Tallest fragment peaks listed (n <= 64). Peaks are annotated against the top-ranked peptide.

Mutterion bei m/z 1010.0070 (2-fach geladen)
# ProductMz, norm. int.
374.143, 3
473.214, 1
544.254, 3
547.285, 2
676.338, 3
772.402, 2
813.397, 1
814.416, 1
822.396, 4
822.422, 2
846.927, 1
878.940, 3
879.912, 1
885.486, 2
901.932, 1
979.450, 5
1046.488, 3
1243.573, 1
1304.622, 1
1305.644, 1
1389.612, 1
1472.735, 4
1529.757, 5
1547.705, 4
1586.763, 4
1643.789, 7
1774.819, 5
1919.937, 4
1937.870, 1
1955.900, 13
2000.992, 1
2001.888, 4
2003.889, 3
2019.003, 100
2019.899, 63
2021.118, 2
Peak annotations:
547.285	b6
676.338	y6
772.402	b9
813.397	y7
822.396	y17^2
878.940	y18^2
885.486	b10
1304.622	y12
1472.735	y14
1529.757	y15
1586.763	y16
1643.789	y17
1919.937	y19
2019.003	precursor
First choice: VYLGGGPAGLSSFHGC(+57.02)LQAK
Estimated confidence: 0.99
Also possible: none in contention
PTMs: carbamidomethylation on C16
Calculated mass: 2018.0044 Da
Mass error: -2.4 ppm
Backbone bonds with an ion: 11 of 19
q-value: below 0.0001
Observed mass: 2017.999 Da
Order taken from the database: P7-A8, S11-F13, G15-K20

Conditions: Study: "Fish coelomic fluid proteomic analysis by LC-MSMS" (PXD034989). The proteins had been digested by trypsin. The mass spectrometer was timsTOF Pro.